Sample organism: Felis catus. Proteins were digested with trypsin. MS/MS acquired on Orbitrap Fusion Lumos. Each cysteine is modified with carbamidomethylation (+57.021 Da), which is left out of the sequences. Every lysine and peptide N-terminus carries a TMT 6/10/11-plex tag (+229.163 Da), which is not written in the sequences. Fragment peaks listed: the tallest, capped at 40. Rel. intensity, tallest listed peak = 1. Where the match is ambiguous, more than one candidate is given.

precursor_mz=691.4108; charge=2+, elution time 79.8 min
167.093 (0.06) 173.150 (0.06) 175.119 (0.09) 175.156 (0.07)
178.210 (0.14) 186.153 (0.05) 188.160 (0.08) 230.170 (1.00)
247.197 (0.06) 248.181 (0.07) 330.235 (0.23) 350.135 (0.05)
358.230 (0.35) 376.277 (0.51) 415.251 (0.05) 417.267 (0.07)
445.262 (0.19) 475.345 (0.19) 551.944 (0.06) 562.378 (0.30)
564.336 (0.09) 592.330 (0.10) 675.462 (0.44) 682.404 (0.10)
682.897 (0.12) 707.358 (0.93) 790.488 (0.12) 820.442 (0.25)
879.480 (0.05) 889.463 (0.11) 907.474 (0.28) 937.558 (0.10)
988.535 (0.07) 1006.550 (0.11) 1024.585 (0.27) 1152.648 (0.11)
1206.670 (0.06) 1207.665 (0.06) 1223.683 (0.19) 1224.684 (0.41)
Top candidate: QSFDLSVK 0.99
Elemental formula: C57[13C]8H106N12[15N]2O18
Theoretical neutral mass: 1380.8019 Da
Precursor mass error: +3.8 ppm
Cleavages seen: 7 of 7
Source protein: Vitellogenin domain-containing protein (APOB, A0ABI7X5H2)
Observed mass: 1380.807 Da
Order not shown by the fragments: none
Peaks accounted for: {"y1": 376.277, "y2": 475.345, "y3": 562.378, "y4": 675.462, "y5": 790.488, "y6": 937.558, "y7": 1024.585, "b1": 358.230, "b2": 445.262, "b3": 592.330, "b4": 707.358, "b5": 820.442, "b6": 907.474, "b7": 1006.550, "b6-H2O": 889.463, "b7-H2O": 988.535, "a1": 330.235, "a2": 417.267, "a3": 564.336, "a6": 879.480, "prec-H2O²⁺": 682.404, "prec-NH3²⁺": 682.897, "int SFD": 350.135, "whole tag": 230.170}